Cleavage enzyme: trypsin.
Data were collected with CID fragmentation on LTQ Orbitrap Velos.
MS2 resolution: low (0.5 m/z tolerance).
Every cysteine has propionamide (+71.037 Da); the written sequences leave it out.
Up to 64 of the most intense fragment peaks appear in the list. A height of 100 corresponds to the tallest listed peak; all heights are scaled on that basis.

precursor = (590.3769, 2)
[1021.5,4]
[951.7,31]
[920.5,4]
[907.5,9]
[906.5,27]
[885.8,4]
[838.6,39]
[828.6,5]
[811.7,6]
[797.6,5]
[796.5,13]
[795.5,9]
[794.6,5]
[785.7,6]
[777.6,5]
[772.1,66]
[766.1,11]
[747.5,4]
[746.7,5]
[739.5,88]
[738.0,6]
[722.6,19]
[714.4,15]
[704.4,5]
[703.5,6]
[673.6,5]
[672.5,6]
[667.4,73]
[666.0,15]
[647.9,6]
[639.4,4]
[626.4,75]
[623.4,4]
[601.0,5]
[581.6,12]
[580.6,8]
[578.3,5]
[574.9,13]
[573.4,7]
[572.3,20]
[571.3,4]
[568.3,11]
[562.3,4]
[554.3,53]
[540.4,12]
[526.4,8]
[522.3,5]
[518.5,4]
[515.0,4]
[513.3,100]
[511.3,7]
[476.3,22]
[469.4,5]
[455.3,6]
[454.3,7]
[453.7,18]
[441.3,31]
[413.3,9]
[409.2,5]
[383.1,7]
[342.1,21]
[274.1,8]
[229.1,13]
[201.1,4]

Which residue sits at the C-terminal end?
Arginine (R)

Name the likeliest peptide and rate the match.
VEIVILPQLR, secure, 99%

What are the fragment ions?
201.1 is a2, 229.1 is b2, 342.1 is b3, 413.3 is a4, 441.3 is b4, 476.3 is y8^2+, 513.3 is y4, 526.4 is a5, 554.3 is b5, 581.6 is precursor-18^2+, 626.4 is y5, 639.4 is a6, 667.4 is b6, 739.5 is y6, 838.6 is y7, 951.7 is y8